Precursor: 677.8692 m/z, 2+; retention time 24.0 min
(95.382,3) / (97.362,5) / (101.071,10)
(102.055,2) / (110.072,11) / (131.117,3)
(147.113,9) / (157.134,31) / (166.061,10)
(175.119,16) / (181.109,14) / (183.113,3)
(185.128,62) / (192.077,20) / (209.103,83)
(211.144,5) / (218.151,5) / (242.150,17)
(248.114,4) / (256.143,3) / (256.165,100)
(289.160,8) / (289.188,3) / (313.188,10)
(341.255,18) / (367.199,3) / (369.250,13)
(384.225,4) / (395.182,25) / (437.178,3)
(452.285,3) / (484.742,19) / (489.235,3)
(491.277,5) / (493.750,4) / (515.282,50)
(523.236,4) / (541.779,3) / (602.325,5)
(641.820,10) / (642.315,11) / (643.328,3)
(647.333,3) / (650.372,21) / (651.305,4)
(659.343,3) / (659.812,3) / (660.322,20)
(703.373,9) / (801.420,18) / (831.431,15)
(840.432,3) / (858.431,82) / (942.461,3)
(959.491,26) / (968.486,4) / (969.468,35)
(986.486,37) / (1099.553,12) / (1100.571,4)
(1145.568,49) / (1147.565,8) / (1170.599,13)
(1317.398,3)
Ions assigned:
147.113	y1
218.151	y2
289.188	y3
515.282	y5
801.420	y8
858.431	y9
986.486	y10
493.750	y10++
1170.599	y12
185.128	b2
256.165	b3
369.250	b4
840.432	y9-H2O
968.486	y10-H2O
969.468	y10-NH3
484.742	y10-H2O++
541.779	y11-NH3++
157.134	a2
341.255	a4
242.150	LQ internal
313.188	ALQ internal
384.225	AALQ internal
101.071	imm(Q)
102.055	imm(E)
Ranked matches: {"IAALQGGTQPEAAK": "99%"}
Monoisotopic mass: 1353.7252 Da
Mass error: -1.0 ppm
Share of listed intensity explained: 55%
Backbone bonds with an ion: 9 of 13
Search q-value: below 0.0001
Looks chimeric with: AHWQQTIAENR (2+), giving y1 175.119, b2 209.103, y2 289.160, b3 395.182, y5 602.325, y6 703.373, y7 831.431, y8 959.491, y9 1145.568

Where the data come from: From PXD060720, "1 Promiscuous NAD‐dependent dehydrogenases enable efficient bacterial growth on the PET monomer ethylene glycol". The sample was prepared from Paracoccus denitrificans SD1. Recorded for this sample: material: cells. Digested with trypsin. Mass spectrometer: Orbitrap Exploris 480. Fragmentation method: HCD.